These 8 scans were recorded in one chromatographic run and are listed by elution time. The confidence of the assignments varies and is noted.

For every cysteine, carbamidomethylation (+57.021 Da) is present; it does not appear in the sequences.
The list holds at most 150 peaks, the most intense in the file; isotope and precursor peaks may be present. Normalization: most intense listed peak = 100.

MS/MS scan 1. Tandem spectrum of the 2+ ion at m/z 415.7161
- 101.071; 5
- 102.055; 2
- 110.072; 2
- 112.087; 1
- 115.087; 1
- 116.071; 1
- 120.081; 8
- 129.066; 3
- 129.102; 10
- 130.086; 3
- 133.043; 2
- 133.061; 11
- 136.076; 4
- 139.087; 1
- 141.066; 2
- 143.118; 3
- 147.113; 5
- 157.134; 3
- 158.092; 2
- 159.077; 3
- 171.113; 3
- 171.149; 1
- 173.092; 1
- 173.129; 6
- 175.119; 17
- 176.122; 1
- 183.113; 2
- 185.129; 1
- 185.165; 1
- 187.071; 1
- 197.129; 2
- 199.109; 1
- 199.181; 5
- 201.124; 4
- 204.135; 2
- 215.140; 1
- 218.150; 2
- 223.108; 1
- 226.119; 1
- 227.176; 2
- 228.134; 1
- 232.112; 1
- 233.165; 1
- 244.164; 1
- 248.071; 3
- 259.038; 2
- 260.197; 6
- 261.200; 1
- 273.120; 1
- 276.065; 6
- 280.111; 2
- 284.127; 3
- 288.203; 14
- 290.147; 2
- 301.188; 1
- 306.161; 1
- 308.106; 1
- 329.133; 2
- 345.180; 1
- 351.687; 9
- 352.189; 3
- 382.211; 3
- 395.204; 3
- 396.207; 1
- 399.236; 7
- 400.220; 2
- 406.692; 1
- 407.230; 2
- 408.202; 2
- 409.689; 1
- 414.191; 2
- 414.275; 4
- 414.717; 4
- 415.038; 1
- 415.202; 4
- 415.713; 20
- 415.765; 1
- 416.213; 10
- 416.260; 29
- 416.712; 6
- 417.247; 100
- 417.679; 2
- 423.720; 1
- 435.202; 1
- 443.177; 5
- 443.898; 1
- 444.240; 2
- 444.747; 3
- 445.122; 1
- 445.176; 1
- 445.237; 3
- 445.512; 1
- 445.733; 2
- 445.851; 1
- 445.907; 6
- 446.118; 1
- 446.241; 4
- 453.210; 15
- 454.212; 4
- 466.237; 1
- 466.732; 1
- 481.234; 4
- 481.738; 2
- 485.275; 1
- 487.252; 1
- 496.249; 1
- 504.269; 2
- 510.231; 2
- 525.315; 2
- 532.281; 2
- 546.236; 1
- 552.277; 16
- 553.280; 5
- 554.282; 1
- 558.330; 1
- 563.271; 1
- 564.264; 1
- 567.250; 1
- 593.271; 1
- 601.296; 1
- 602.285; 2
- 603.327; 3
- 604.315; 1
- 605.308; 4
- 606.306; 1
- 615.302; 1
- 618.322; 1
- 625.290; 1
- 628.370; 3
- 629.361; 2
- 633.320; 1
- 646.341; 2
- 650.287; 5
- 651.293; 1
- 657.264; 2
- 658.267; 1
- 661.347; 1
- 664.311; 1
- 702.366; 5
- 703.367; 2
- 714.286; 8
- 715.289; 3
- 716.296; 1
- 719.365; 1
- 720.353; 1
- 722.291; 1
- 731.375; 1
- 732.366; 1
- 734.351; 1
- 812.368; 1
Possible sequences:
1. GAPTEDLK 0.75
Interpreted peaks:
- 101.07: a2
- 102.06: Imm-E
- 129.07: b2
- 129.10: y1-18
- 130.09: y1-17
- 147.11: y1
- 226.12: b3
- 260.20: y2
- 261.20: y2 iso1
- 351.69: y6(2+)
- 352.19: y6(2+) iso1
- 504.27: y4
- 702.37: y6
- 703.37: y6 iso1

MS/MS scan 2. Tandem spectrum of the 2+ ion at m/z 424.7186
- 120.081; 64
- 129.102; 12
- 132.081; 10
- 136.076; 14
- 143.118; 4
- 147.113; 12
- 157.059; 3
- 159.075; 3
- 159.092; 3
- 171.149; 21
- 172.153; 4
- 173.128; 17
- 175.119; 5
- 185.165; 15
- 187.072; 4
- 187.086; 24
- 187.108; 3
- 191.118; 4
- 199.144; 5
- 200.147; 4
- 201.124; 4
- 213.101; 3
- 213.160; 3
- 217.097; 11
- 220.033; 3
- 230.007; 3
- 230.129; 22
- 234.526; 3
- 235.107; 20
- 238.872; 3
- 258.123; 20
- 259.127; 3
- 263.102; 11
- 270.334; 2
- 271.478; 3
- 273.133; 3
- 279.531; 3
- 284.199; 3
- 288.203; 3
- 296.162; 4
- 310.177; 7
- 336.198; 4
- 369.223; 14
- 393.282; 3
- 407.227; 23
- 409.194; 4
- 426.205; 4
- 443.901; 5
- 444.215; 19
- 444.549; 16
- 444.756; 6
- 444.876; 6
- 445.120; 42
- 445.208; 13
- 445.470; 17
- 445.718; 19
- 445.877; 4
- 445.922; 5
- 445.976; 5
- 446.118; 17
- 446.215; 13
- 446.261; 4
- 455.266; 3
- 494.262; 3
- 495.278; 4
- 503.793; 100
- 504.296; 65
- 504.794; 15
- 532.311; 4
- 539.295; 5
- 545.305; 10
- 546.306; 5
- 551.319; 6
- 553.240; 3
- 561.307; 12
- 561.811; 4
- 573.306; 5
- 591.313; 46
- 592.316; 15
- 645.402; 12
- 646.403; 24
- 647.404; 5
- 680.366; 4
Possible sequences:
1. AWPSPYK 0.98
From protein: Retinoic acid-induced protein 3 (GPRC5A, Q8NFJ5)
Interpreted peaks:
- 129.10: y1-18
- 136.08: Imm-Y
- 147.11: y1
- 159.09: Imm-W
- 230.13: a2
- 258.12: b2
- 259.13: b2 iso1
- 296.16: y5(2+)
- 310.18: y2
- 407.23: y3
- 494.26: y4
- 573.31: y5-18
- 591.31: y5
- 592.32: y5 iso1

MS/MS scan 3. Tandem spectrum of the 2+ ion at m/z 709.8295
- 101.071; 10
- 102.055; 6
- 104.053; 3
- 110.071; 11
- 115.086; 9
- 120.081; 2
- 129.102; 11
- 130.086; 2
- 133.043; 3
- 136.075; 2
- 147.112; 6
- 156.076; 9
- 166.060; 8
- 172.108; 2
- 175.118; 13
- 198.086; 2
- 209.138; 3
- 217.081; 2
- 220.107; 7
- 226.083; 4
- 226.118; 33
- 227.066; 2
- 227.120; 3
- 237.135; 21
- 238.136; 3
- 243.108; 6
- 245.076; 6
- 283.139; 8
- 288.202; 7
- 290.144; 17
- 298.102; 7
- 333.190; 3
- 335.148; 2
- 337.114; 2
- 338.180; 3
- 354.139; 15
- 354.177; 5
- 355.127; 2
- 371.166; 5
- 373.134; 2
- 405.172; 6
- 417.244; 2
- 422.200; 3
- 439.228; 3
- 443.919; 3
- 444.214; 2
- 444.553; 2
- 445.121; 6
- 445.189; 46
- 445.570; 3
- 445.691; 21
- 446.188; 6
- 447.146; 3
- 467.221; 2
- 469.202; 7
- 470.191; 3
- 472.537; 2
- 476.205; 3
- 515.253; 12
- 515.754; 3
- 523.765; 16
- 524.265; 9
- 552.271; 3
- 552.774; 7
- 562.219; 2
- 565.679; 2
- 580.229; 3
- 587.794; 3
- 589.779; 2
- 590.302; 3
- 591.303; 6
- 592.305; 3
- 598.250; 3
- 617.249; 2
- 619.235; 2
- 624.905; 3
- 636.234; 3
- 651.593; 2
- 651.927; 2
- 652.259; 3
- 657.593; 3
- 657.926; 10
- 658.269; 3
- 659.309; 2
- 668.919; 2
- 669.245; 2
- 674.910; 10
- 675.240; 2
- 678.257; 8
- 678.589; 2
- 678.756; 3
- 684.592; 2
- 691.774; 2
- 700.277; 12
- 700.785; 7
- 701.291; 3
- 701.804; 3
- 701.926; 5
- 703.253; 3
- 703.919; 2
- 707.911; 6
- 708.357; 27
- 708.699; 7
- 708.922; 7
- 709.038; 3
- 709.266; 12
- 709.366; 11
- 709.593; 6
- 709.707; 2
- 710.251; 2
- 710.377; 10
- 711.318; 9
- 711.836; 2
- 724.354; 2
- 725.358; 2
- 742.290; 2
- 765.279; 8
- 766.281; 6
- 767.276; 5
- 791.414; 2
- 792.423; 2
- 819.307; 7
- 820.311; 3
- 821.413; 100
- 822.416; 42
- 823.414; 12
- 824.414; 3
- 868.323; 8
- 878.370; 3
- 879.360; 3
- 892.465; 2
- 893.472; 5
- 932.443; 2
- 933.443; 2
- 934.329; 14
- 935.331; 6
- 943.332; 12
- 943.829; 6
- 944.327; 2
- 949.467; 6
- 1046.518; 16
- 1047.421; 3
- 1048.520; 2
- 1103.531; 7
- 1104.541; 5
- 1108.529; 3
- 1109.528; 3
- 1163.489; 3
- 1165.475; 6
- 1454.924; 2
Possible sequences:
1. EDAGPQPGSYEIR 0.99
From protein: Heme-binding protein 2 (HEBP2, Q9Y5Z4)
Interpreted peaks:
- 101.07: Imm-Q
- 102.06: a1
- 136.08: Imm-Y
- 175.12: y1
- 217.08: a2
- 226.12: AGP internal
- 227.07: b2-18
- 227.12: AGP internal iso1
- 245.08: b2
- 283.14: GPQ internal
- 288.20: y2
- 298.10: b3-18
- 354.18: AGPQ internal
- 355.13: b4-18
- 373.13: b4
- 417.24: y3
- 467.22: PQPGS internal
- 470.19: b5
- 515.25: y9-17(2+)
- 515.75: y9-17(2+) iso1
- 523.77: y9(2+)
- 524.27: y9(2+) iso1
- 552.27: y10(2+)
- 580.23: b6-18
- 587.79: y11(2+)
- 598.25: b6
- 724.35: y6
- 821.41: y7
- 822.42: y7 iso1
- 823.41: y7 iso2
- 824.41: y7 iso3
- 932.44: y8-17
- 933.44: y8-17 iso1
- 949.47: y8
- 1046.52: y9
- 1103.53: y10
- 1104.54: y10 iso1

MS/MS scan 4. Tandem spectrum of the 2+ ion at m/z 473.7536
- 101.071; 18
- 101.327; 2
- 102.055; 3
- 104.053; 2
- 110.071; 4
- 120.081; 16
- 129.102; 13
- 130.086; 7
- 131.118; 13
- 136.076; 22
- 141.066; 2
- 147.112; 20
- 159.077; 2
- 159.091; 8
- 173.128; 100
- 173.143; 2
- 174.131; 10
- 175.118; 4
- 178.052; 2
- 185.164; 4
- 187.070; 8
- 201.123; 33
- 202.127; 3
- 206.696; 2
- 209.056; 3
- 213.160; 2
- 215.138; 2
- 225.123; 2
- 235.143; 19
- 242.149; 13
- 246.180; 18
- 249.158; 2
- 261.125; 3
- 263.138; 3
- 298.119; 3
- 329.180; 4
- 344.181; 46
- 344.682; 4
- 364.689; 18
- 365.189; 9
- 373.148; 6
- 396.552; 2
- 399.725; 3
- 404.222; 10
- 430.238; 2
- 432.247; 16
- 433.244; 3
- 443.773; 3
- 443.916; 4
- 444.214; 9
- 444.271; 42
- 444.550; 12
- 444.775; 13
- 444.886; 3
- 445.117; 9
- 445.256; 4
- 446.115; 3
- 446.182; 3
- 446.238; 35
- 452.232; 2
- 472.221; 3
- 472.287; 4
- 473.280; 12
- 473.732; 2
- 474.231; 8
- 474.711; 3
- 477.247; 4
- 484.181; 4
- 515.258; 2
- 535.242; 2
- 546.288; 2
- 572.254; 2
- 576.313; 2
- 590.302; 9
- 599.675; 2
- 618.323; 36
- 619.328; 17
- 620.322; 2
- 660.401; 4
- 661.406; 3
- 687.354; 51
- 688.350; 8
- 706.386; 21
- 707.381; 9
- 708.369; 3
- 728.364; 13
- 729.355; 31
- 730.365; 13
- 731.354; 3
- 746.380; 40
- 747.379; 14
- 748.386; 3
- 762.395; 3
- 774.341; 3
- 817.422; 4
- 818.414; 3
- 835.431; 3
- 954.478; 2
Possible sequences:
1. SLQWGEVK 0.99
From protein: Complement factor I (CFI, P05156)
Interpreted peaks:
- 101.07: Imm-Q
- 102.06: Imm-E
- 129.10: y1-18
- 130.09: y1-17
- 147.11: y1
- 159.08: GE-28 internal
- 159.09: Imm-W
- 173.13: a2
- 174.13: a2 iso1
- 187.07: GE internal
- 201.12: b2
- 202.13: b2 iso1
- 242.15: LQ internal
- 246.18: y2
- 329.18: b3
- 364.69: y6-18(2+)
- 365.19: y6-18(2+) iso1
- 373.15: WGE internal
- 430.24: y7(2+)
- 432.25: y4
- 472.22: WGEV internal
- 515.26: b4
- 618.32: y5
- 619.33: y5 iso1
- 728.36: y6-18
- 729.36: y6-17
- 746.38: y6
- 747.38: y6 iso1
- 748.39: y6 iso2

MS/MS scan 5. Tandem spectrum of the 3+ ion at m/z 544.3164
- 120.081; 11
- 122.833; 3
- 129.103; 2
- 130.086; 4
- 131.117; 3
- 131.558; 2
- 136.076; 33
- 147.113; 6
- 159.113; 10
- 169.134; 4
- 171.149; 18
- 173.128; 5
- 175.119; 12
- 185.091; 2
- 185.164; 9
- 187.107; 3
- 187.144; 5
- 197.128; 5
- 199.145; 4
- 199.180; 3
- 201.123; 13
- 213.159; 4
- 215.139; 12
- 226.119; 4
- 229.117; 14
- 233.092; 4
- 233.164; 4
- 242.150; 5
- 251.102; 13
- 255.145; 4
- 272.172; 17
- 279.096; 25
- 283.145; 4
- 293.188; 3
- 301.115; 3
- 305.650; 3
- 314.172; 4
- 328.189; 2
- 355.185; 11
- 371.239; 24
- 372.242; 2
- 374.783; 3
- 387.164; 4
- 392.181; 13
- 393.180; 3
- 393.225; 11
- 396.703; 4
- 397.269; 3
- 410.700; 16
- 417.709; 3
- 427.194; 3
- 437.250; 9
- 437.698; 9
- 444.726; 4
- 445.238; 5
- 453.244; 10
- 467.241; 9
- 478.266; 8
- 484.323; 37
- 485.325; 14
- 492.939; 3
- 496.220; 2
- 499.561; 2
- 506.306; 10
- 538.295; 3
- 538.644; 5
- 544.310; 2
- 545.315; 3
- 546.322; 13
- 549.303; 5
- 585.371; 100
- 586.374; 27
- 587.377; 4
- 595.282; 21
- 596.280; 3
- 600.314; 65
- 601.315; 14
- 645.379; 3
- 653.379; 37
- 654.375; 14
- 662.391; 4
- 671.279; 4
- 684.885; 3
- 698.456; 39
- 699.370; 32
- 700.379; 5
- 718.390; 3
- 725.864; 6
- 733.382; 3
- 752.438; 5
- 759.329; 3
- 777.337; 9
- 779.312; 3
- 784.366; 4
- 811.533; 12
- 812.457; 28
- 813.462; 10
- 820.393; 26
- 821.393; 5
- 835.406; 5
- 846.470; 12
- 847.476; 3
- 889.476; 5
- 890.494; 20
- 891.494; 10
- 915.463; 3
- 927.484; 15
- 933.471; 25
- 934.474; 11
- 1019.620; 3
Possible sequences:
1. VEQHTPQLLTLVPR 0.99
From protein: Pulmonary surfactant-associated protein B (SFTPB, P07988)
Interpreted peaks:
- 175.12: y1
- 201.12: a2
- 229.12: b2
- 255.15: y2-17
- 272.17: y2
- 293.19: y5(2+)
- 371.24: y3
- 372.24: y3 iso1
- 397.27: y7-18(2+)
- 410.70: b7(2+)
- 467.24: b8(2+)
- 484.32: y4
- 485.33: y4 iso1
- 544.31: precursor(3+)
- 585.37: y5
- 586.37: y5 iso1
- 587.38: y5 iso2
- 595.28: b5
- 596.28: b5 iso1
- 698.46: y6
- 811.53: y7
- 820.39: b7
- 821.39: b7 iso1
- 915.46: b8-18
- 933.47: b8
- 934.47: b8 iso1
- 1019.62: y9-17

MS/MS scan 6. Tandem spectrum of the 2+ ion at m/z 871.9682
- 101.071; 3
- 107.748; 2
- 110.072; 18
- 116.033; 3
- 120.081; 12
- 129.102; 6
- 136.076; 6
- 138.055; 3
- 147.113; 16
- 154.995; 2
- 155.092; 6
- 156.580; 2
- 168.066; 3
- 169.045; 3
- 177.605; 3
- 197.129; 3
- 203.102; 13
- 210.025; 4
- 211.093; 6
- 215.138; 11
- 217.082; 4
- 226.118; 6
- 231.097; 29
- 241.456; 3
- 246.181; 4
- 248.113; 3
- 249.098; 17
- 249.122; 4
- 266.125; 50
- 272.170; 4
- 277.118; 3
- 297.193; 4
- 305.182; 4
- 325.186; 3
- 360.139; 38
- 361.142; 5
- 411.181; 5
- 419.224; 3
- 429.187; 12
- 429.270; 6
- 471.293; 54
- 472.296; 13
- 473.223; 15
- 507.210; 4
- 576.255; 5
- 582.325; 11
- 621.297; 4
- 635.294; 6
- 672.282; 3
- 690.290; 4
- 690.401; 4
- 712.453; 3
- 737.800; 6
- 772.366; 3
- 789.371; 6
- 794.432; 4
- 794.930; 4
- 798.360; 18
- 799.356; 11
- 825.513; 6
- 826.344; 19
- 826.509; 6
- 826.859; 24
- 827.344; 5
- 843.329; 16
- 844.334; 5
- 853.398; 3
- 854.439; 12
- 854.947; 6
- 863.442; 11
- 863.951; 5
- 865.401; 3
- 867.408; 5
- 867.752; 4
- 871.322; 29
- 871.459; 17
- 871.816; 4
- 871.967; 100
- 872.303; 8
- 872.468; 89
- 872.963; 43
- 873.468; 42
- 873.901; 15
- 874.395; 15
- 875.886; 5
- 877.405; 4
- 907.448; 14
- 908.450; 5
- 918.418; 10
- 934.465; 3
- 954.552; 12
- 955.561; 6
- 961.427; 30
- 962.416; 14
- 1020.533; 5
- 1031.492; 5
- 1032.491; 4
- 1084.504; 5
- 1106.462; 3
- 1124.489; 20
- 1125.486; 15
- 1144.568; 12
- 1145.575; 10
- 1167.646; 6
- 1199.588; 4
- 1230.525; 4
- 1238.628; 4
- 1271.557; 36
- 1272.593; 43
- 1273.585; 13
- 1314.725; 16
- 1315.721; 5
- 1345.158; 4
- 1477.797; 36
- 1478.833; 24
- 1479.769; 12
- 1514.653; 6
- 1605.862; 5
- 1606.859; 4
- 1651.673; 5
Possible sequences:
1. HQYFNVELIQPGAVK 0.99
From protein: Complement C3 (C3, P01024)
Interpreted peaks:
- 101.07: Imm-Q
- 110.07: Imm-H
- 120.08: Imm-F
- 129.10: y1-18
- 136.08: Imm-Y
- 147.11: y1
- 226.12: PGA internal
- 246.18: y2
- 248.11: b2-18
- 249.10: b2-17
- 266.13: b2
- 325.19: PGAV internal
- 411.18: b3-18
- 429.19: b3
- 471.29: y5
- 472.30: y5 iso1
- 576.26: b4
- 582.33: y6-17
- 672.28: b5-18
- 690.29: b5
- 789.37: b6
- 794.43: y14-18(2+)
- 794.93: y14-17(2+)
- 825.51: y8
- 863.44: precursor-17(2+)
- 863.95: precursor-17(2+) iso1
- 871.97: precursor(2+)
- 872.47: precursor(2+) iso1
- 872.96: precursor(2+) iso2
- 873.47: precursor(2+) iso3
- 918.42: b7
- 954.55: y9
- 955.56: y9 iso1
- 1031.49: b8
- 1032.49: b8 iso1
- 1144.57: b9
- 1145.58: b9 iso1
- 1314.73: y12
- 1315.72: y12 iso1
- 1477.80: y13
- 1605.86: y14
- 1606.86: y14 iso1

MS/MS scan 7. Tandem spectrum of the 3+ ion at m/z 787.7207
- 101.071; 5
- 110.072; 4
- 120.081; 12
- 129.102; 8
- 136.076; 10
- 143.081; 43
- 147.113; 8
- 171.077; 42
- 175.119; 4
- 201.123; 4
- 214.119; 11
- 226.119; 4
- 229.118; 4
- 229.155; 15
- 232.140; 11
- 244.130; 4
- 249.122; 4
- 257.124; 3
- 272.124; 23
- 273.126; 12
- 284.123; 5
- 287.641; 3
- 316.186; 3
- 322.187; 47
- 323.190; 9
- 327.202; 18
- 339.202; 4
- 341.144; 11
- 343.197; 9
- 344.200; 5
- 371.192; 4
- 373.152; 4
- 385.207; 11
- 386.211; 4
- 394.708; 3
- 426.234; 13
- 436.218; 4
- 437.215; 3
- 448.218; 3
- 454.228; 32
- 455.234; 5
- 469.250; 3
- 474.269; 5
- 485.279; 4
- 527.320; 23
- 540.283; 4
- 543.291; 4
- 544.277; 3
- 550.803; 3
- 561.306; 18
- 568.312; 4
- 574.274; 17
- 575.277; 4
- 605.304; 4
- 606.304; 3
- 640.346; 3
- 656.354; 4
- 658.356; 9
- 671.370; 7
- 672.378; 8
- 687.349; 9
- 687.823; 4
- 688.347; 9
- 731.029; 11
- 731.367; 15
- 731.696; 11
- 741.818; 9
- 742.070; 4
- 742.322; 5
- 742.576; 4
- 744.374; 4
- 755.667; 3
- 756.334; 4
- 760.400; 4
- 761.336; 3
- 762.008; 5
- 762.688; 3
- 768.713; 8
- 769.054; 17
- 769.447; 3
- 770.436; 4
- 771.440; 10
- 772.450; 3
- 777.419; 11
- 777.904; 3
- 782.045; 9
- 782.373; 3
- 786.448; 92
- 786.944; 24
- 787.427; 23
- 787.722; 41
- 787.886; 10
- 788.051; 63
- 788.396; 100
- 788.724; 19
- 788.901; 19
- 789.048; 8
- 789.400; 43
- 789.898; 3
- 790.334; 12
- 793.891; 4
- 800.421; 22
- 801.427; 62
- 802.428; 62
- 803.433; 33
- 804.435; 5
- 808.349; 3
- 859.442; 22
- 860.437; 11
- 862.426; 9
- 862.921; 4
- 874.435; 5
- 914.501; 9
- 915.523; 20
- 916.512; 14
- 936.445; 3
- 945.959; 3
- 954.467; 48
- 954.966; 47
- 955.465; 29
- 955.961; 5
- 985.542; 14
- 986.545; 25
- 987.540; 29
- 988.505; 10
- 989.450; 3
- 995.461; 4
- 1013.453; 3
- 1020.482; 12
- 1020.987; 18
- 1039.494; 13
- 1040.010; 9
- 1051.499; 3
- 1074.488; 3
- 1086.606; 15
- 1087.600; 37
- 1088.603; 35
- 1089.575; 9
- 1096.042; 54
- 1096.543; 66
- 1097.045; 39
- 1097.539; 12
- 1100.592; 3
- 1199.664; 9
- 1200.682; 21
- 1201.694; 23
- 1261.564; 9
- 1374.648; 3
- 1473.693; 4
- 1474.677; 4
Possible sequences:
1. GP(ox)P(ox)GLP(ox)AHLDEELQATLHDFR 0.70
Interpreted peaks:
- 101.07: Imm-Q
- 110.07: Imm-H
- 120.08: Imm-F
- 143.08: a2
- 171.08: b2
- 175.12: y1
- 284.12: b3
- 287.64: y4(2+)
- 322.19: y2
- 323.19: y2 iso1
- 341.14: b4
- 371.19: ELQ internal
- 394.71: y6(2+)
- 426.23: a5
- 436.22: b5-18
- 437.22: y3
- 454.23: b5
- 455.23: b5 iso1
- 550.80: y9(2+)
- 574.27: y4
- 575.28: y4 iso1
- 605.30: P(ox)GLP(ox)AH internal
- 606.30: P(ox)GLP(ox)AH internal iso1
- 687.35: y5
- 687.82: b13(2+)
- 731.03: y19(3+)
- 731.37: y19(3+) iso1
- 731.70: y19(3+) iso2
- 768.71: y20(3+)
- 769.05: y20(3+) iso1
- 782.05: precursor-17(3+)
- 787.72: precursor(3+)
- 788.05: precursor(3+) iso1
- 793.89: y13(2+)
- 859.44: y7
- 862.43: y14(2+)
- 862.92: y14(2+) iso1
- 945.96: y16-17(2+)
- 954.47: y16(2+)
- 954.97: y16(2+) iso1
- 955.47: y16(2+) iso2
- 955.96: y16(2+) iso3
- 1020.48: b19(2+)
- 1020.99: b19(2+) iso1
- 1096.04: y19(2+)
- 1096.54: y19(2+) iso1
- 1097.05: y19(2+) iso2
- 1097.54: y19(2+) iso3
- 1100.59: y9
- 1261.56: b12
- 1374.65: b13
- 1473.69: y12

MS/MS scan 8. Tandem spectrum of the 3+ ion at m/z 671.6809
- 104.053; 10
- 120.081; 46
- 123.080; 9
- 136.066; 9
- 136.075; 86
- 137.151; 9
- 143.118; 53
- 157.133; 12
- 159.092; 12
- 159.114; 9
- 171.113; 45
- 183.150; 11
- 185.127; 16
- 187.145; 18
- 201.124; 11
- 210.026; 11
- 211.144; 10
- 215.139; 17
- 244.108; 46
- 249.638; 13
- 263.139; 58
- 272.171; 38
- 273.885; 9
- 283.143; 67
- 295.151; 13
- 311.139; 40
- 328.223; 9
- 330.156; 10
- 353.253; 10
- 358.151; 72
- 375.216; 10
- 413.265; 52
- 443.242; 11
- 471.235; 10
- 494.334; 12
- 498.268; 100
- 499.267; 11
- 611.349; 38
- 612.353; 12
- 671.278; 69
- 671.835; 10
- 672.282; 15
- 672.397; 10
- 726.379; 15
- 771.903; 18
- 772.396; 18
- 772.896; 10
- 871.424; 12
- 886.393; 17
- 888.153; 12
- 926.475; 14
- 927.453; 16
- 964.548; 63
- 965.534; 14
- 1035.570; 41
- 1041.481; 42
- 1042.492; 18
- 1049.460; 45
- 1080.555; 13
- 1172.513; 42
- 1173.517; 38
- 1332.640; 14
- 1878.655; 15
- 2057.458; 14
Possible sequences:
1. GWNIPIGLLYCDLPEPR 0.99
From protein: Serotransferrin (TF, P02787)
Interpreted peaks:
- 136.08: Imm-Y
- 143.12: IG-28 internal
- 159.09: Imm-W
- 171.11: IG internal
- 183.15: IP-28 internal
- 211.14: IP internal
- 244.11: b2
- 249.64: y4(2+)
- 272.17: y2
- 330.16: a3
- 358.15: b3
- 443.24: a4
- 471.24: b4
- 494.33: PIGLL internal
- 498.27: y4
- 499.27: y4 iso1
- 611.35: y5
- 612.35: y5 iso1
- 726.38: y6
- 771.90: y13(2+)
- 964.55: b9
- 1049.46: y8
- 1332.64: y11

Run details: Material from Homo sapiens was analysed. The sample: material: tracheal aspirate; clinical group: intubated premature infant with lung injury. Protease used: trypsin. The measurements used Q Exactive as the mass spectrometer and HCD for fragmentation.